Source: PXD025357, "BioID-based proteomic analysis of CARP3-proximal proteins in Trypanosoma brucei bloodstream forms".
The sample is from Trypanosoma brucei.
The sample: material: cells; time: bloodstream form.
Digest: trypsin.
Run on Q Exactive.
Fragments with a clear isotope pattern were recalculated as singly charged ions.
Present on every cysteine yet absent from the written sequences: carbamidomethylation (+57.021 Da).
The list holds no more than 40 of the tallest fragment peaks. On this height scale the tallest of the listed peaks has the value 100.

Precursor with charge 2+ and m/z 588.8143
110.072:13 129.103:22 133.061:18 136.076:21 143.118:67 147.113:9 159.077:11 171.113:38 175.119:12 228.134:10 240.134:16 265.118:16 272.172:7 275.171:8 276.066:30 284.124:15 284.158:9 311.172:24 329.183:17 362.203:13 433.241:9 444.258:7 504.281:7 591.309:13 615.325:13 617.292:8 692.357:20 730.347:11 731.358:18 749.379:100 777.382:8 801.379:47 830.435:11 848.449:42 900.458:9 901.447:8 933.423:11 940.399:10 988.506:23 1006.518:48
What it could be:
* AVGTVGTSAASGAK | confident
Modifications: none
Monoisotopic mass: 1175.6146 Da
Error: -0.5 ppm
Matched intensity: 62%
Bond coverage: 11 of 13
Taxon: Trypanosoma brucei
Observed mass: 1175.614 Da
Order taken from the database: A1-V2, G12-A13
Peak identities:
147.113  y1
275.171  y3
362.203  y4
433.241  y5
504.281  y6
591.309  y7
692.357  y8
749.379  y9
848.449  y10
1006.518  y12
171.113  b2
228.134  b3
329.183  b4
129.103  y1-18
830.435  y10-18
988.506  y12-18
311.172  b4-18
143.118  a2
159.077  internal GT